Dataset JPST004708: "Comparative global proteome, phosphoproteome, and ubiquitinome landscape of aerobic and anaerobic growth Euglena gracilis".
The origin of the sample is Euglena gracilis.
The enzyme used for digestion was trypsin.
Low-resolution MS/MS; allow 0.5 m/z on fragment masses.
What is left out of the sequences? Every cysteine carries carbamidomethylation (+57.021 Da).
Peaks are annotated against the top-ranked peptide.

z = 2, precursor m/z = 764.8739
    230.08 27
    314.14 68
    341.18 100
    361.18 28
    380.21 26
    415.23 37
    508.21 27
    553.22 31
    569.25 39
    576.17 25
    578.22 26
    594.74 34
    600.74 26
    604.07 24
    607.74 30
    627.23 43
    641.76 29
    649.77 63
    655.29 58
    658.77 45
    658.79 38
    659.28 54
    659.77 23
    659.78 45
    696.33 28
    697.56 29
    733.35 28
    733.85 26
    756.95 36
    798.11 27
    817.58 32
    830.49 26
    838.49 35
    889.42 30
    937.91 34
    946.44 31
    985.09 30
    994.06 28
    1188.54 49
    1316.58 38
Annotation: 361.18 (y3 +DVK), 508.21 (y4 +M(+15.99)), 655.29 (y5 +F), 889.42 (y7 +SF), 1188.54 (y10 +GQN), 594.74 (y10²⁺), 1316.58 (y11 +Q), 659.28 (y11²⁺), 341.18 (b3 +LVQ), 380.21 (b4-H2O)
Suggested sequence: LVQGQNSFFM(+15.99)DVK
P(correct): 99%
Mods: oxidation on M10
Monoisotopic mass: 1527.7392 Da
Mass error: -3.9 ppm
Explained intensity: 31%
Bond coverage: 6 of 12
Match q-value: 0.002
Measured neutral mass: 1527.733 Da
Residues the ladder does not order: L1-V2, G4-N6, S7-F8, D11-K13